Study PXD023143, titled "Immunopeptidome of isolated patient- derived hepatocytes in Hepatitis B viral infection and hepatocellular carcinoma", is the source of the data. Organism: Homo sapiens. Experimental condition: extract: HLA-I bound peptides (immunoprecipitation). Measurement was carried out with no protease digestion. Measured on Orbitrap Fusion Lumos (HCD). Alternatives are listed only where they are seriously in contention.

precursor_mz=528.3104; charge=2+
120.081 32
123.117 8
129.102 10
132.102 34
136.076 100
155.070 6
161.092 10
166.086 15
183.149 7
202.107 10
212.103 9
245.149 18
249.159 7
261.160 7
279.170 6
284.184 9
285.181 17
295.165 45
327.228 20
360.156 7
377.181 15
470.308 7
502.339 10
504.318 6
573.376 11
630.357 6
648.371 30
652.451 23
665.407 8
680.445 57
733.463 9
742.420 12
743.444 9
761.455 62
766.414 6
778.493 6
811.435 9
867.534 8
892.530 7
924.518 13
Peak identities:
132.102,y1 +L
295.165,y2 +Y
867.534,y7
648.371,b6
761.455,b7 +L
924.518,b8 +Y
630.357,b6-H2O
743.444,b7-H2O
161.092,a2
733.463,a7
261.160,FL internal
502.339,KFLL internal
120.081,immonium F
136.076,immonium Y
Match: TSAKFLLYL - confident
Elemental formula: C52H82N10O13
Error: -0.0 ppm
Bond coverage: 4 of 8
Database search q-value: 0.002
Source protein: Ferroportin (SLC40A1, Q9NP59)
Measured neutral mass: 1054.606 Da
Order taken from the database: T1-S2, A3-L6